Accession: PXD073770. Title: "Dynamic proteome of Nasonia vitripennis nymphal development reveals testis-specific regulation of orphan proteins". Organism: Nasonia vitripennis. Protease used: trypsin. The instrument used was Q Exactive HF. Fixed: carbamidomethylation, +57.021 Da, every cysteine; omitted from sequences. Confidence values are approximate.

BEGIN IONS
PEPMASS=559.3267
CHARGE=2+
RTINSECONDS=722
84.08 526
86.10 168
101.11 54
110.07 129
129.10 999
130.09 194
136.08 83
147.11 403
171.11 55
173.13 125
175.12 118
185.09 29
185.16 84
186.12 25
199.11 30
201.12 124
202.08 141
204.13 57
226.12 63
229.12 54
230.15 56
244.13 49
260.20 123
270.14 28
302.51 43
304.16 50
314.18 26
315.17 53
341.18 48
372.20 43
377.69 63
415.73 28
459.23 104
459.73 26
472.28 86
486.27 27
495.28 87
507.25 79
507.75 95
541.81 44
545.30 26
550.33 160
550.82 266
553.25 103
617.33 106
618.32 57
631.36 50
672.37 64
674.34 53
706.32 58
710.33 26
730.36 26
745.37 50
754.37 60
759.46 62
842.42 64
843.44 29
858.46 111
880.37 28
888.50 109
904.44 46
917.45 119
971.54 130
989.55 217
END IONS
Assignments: 84.08 -> imm. K-NH3, 86.10 -> imm. L/I, 101.11 -> a1, 129.10 -> y1-H2O, 130.09 -> y1-NH3, 147.11 -> y1, 230.15 -> b2, 260.20 -> y2, 341.18 -> b3-H2O, 486.27 -> b8^2, 495.28 -> y8^2, 550.33 -> precursor-H2O^2, 550.82 -> precursor-NH3^2, 631.36 -> y5, 745.37 -> b6, 759.46 -> y6, 858.46 -> b7, 888.50 -> y7, 971.54 -> b8, 989.55 -> y8
Leading candidate: KTEKEEILK, probability 99%
Modified residues: none
Molecular formula: C49H88N12O17
Precursor mass error: -0.2 ppm
Explained intensity: 58%
Backbone bonds with an ion: 7 of 8